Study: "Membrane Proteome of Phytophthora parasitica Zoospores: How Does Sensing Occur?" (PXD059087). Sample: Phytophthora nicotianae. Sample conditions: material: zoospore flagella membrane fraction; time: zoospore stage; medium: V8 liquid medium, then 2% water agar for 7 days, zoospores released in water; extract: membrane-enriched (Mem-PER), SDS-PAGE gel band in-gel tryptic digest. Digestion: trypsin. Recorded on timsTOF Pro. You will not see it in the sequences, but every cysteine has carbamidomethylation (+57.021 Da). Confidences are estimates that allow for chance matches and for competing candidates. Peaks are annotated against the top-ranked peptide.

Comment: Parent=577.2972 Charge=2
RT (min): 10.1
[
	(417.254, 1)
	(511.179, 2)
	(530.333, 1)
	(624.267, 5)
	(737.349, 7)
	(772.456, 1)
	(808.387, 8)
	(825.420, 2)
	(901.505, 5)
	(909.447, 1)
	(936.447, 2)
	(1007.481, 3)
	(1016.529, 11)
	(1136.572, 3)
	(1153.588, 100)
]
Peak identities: 530.33 = y5 | 772.46 = y7 | 901.51 = y8 | 1016.53 = y9 | 511.18 = b4 | 624.27 = b5 | 737.35 = b6 | 808.39 = b7 | 936.45 = b8 | 1007.48 = b9 | 1153.59 = prec
Putative peptide: HDEEILAQAK
Match probability: 0.99
Modifications: none
Elemental formula: C49H80N14O18
Monoisotopic mass: 1152.5775 Da
Precursor error: +2.0 ppm
Intensity explained: 95%
Cleavages seen: 9 of 9
Precursor neutral mass: 1152.580 Da
Order not shown by the fragments: none